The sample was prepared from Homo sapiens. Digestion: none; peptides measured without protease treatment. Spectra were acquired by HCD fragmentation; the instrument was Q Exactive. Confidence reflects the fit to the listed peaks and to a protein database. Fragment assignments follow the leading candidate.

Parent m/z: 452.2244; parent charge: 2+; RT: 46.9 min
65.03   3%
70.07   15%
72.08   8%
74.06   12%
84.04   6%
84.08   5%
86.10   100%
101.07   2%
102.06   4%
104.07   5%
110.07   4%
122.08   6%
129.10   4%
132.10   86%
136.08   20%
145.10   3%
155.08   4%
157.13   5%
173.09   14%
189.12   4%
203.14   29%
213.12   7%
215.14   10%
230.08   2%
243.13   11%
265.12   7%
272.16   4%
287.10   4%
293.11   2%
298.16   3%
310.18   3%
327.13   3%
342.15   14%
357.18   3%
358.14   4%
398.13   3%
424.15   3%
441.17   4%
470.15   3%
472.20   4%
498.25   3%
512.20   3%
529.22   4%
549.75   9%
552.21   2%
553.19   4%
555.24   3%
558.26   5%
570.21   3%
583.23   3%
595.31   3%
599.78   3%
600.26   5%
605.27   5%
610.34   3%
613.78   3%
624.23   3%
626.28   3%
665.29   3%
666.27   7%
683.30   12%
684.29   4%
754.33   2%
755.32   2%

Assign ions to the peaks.
ion	m/z
y1	132.10
y2	203.14
b2	243.13
b3	357.18
b4	472.20
b6	600.26
b6-NH3	583.23
b7-H2O	683.30
b8-H2O	754.33
b8-NH3	755.32
a2	215.14
int. AT-CO	145.10
int. AT-H2O	155.08
int. AT	173.09
int. ND	230.08
int. NDG	287.10
int. NDGA	358.14
imm(T)	74.06
imm(E-H2O)	84.04
imm(L/I)	86.10
imm(E)	102.06

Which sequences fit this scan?
LENDGATAL
Probability correct: 99%
Other candidates: none close

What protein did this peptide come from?
Ran GTPase-activating protein 1 (RANGAP1, P46060), residues 192 to 200.

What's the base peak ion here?
m/z 86.10 is identified as imm(L/I), representing the immonium ion of leucine or isoleucine.